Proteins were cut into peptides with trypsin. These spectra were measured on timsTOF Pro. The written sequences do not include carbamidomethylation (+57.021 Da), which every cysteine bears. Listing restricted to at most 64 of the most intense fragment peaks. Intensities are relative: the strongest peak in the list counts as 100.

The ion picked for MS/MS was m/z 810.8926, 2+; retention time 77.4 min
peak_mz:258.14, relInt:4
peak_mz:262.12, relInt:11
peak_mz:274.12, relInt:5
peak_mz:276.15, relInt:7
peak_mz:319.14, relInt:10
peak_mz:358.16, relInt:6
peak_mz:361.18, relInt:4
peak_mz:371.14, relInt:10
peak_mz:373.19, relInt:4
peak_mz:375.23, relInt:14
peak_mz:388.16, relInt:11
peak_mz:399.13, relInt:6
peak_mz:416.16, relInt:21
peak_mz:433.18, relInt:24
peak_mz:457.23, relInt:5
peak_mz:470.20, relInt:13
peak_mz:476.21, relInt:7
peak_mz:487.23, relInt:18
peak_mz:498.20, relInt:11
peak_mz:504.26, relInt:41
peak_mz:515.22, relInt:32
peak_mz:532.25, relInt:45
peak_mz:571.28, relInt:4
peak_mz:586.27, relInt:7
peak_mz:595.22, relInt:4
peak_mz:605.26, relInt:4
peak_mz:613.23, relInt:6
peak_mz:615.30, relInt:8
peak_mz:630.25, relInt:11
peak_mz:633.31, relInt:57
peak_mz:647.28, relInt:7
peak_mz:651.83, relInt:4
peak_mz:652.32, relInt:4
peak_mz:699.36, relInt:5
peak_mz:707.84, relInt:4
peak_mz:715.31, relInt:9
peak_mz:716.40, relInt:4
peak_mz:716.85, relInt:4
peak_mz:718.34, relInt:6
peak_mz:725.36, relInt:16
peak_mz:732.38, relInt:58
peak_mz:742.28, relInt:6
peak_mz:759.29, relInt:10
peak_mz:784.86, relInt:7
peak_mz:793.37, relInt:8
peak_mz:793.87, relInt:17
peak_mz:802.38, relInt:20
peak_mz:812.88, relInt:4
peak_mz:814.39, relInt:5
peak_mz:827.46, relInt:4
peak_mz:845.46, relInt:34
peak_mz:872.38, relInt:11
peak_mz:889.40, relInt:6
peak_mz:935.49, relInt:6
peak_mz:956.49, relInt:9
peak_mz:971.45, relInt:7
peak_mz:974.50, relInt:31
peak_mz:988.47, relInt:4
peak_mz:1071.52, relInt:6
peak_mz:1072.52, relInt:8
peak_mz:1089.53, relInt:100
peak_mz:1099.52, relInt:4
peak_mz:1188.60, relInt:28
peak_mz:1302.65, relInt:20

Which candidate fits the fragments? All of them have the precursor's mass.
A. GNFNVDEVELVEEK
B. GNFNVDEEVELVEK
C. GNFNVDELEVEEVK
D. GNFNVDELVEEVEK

D - GNFNVDELVEEVEK. Series b and y, matched ions: 13 for A, 13 for B, 15 for C and 18 for D.

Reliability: 99%
Ions assigned: 276.15 y2, 375.23 y3, 504.26 y4, 633.31 y5, 732.38 y6, 845.46 y7, 974.50 y8, 1089.53 y9, 1188.60 y10, 1302.65 y11, 651.83 y11++, 725.36 y12++, 319.14 b3, 433.18 b4, 532.25 b5, 647.28 b6, 889.40 b8, 988.47 b9, 258.14 y2-H2O, 615.30 y5-H2O, 827.46 y7-H2O, 956.49 y8-H2O, 1071.52 y9-H2O, 716.85 y12-NH3++, 416.16 b4-NH3, 515.22 b5-NH3, 630.25 b6-NH3, 759.29 b7-NH3, 872.38 b8-NH3, 971.45 b9-NH3, 802.38 p-NH3++, 262.12 int NF, 358.16 int DEL, 361.18 int FNV, 457.23 int VDEL, 476.21 int FNVD, 652.32 y11++ iso1